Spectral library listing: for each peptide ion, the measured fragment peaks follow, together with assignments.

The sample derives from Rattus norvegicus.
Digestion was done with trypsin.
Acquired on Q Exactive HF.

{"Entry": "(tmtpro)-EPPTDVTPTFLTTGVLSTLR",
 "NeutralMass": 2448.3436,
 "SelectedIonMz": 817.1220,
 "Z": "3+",
 "peak_list": [[120.081,12,"F immonium"],[171.113,11,"internal PT-CO"],[175.119,9,"y(1)"],[181.097,19,"internal PT-H2O"],[199.108,14,"internal PT"],[282.145,5],[328.165,15,"internal PTF-H2O"],[346.176,11,"internal PTF"],[393.177,7],[411.187,25,"internal PPTD"],[434.257,82,"b(1)"],[459.259,6,"y(4)-NH3"],[476.283,13,"y(4)"],[510.255,7,"internal PPTDV"],[531.310,21,"b(2)"],[542.297,5],[589.367,14,"y(5)"],[593.293,9],[611.303,13,"internal PPTDVT"],[688.435,9,"y(6)"],[711.399,7,"b(4)-H2O"],[729.410,14,"b(4)"],[745.457,44,"y(7)"],[826.427,15,"b(5)-H2O"],[844.437,100,"b(5)"],[846.504,45,"y(8)"],[943.505,38,"b(6)"],[947.552,82,"y(9)"],[1000.523,8],[1026.542,19,"b(7)-H2O"],[1044.553,97,"b(7)"],[1060.636,47,"y(10)"],[1207.704,30,"y(11)"],[1224.645,5,"b(9)-H2O"],[1308.752,18,"y(12)"],[1318.736,6],[1361.780,6],[1387.794,16,"y(13)-H2O"],[1405.805,100,"y(13)"],[1506.854,9,"y(14)"]]}
Probability: 99%

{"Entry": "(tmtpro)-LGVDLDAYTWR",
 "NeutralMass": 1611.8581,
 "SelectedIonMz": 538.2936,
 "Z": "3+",
 "peak_list": [[120.081,4],[136.076,21,"Y immonium"],[159.076,3],[159.091,6,"W immonium"],[175.119,13,"y(1)"],[201.123,17,"internal DL-CO"],[229.118,10,"internal DL"],[230.170,9],[232.177,3],[233.180,7],[260.139,4,"internal TW-CO"],[288.134,5,"internal TW"],[305.214,9,"intact tag"],[344.145,4,"internal DLD"],[344.171,8,"y(2)-NH3"],[361.198,8,"y(2)"],[390.303,5,"a(1)"],[418.298,19,"b(1)"],[445.219,4,"y(3)-NH3"],[451.319,7],[462.245,22,"y(3)"],[475.319,51,"b(2)"],[520.341,3],[546.393,9,"a(3)"],[574.388,28,"b(3)"],[580.305,6],[625.309,38,"y(4)"],[633.331,3],[651.342,8],[688.411,4],[689.415,100,"b(4)"],[696.346,48,"y(5)"],[793.359,6,"y(6)-H2O"],[811.372,54,"y(6)"],[831.431,7],[849.441,6],[917.526,11,"b(6)"],[924.456,7,"y(7)"],[988.563,3,"b(7)"],[1039.484,6,"y(8)"]]}
Probability: 99%

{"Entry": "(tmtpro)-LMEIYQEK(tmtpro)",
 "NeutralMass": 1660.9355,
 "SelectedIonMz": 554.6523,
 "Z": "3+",
 "peak_list": [[110.071,4],[119.049,3],[120.081,3],[136.076,77,"Y immonium"],[147.044,2],[181.097,7],[195.076,2],[212.103,6],[230.170,4],[233.180,2],[241.082,2],[281.680,2,"y(2)-H2O++"],[292.129,6,"internal YQ"],[305.215,7,"intact tag"],[388.288,3],[390.304,4,"a(1)"],[418.299,18,"b(1)"],[451.320,34,"y(1)"],[508.342,2],[521.347,2,"a(2)"],[549.339,20,"b(2)"],[550.388,2],[562.352,6,"y(2)-H2O"],[580.363,32,"y(2)"],[650.387,11,"a(3)"],[673.384,3],[677.380,5],[678.382,100,"b(3)"],[690.411,10,"y(3)-H2O"],[691.395,19,"y(3)-NH3"],[708.422,14,"y(3)"],[763.471,9,"a(4)"],[790.463,2],[791.466,48,"b(4)"],[798.484,8],[836.448,3],[854.458,2,"y(4)-NH3"],[871.485,6,"y(4)"],[926.535,2,"a(5)"],[954.529,6,"b(5)"]]}
Probability: 99%

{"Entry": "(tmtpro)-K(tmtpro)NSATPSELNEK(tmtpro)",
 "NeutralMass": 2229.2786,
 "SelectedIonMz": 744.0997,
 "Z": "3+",
 "peak_list": [[230.170,12],[233.180,8],[305.214,9,"intact tag"],[451.320,21,"y(1)"],[580.361,14,"y(2)"],[694.405,27,"y(3)"],[807.490,18,"y(4)"],[936.531,9,"y(5)"],[938.591,12,"b(3)"],[950.541,13],[954.555,7],[981.633,14,"a(4)"],[1009.628,37,"b(4)"],[1023.564,8,"y(6)"],[1066.640,6],[1082.682,16,"a(5)"],[1092.665,9,"b(5)-H2O"],[1110.676,73,"b(5)"],[1120.617,61,"y(7)"],[1221.667,11,"y(8)"],[1294.763,9,"b(7)"],[1395.808,10,"a(8)"],[1405.792,6,"b(8)-H2O"],[1423.804,32,"b(8)"],[1493.785,6,"y(11)"],[1536.888,13,"b(9)"],[1650.928,10,"b(10)"],[1779.969,8,"b(11)"],[1890.989,7],[1898.011,8],[1909.011,18],[1915.034,9],[1998.114,6],[2052.131,27],[2056.141,17],[2069.147,85],[2072.157,100],[2099.150,6],[2212.266,22],[2229.283,98]]}
Probability: 99%

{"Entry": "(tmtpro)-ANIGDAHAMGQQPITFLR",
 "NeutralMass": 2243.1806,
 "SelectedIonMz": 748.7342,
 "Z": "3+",
 "peak_list": [[110.071,100,"H immonium"],[120.081,4,"F immonium"],[175.119,13,"y(1)"],[181.108,8,"internal AH-CO"],[209.103,12,"internal AH"],[230.170,5],[280.141,4,"internal AHA"],[305.215,9,"intact tag"],[323.225,6],[376.252,6,"b(1)"],[388.288,5],[440.283,5],[451.320,9],[490.295,18,"b(2)"],[520.342,5],[536.319,5,"y(4)"],[603.378,10,"b(3)"],[746.456,36,"y(6)"],[775.427,60,"b(5)"],[818.469,5,"a(6)"],[845.462,4],[846.464,69,"b(6)"],[857.489,4,"y(7)-NH3"],[874.515,11,"y(7)"],[937.518,5],[955.529,18,"a(7)"],[983.523,26,"b(7)"],[1002.574,8,"y(8)"],[1054.561,16,"b(8)"],[1059.595,41,"y(9)"],[1173.610,4,"y(10)-NH3"],[1190.636,47,"y(10)"],[1242.622,4,"b(10)"],[1259.648,5],[1261.673,49,"y(11)"],[1300.703,4],[1398.731,9,"y(12)"],[1469.772,5,"y(13)"],[1498.740,6,"b(12)"],[1641.819,6,"y(15)"]]}
Probability: 99%

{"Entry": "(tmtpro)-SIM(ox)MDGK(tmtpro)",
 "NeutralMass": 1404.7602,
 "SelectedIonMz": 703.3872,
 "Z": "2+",
 "peak_list": [[110.071,6],[230.170,9],[232.177,3],[233.180,7],[305.214,9,"intact tag"],[323.225,7],[364.252,3,"a(1)"],[392.246,14,"b(1)"],[451.320,6,"y(1)"],[477.336,13,"a(2)"],[505.330,9,"b(2)"],[508.341,25,"y(2)"],[588.368,5,"b(3)-CH4SO"],[623.369,7,"y(3)"],[652.366,3,"b(3)"],[719.408,4,"b(4)-CH4SO"],[754.409,7,"y(4)"],[834.435,21,"b(5)-CH4SO"],[837.446,11,"y(5)-CH4SO"],[898.433,6,"b(5)"],[901.444,3,"y(5)"],[950.531,6,"y(6)-CH4SO"],[1037.563,5],[1109.598,5],[1112.608,5],[1163.617,5],[1166.628,7],[1180.631,65],[1184.644,68],[1211.637,4],[1226.619,3],[1230.616,6],[1244.629,21],[1248.642,22],[1253.735,7],[1267.751,4],[1323.758,3],[1341.769,100],[1390.745,4],[1405.766,34,"prec"]]}
Probability: 99%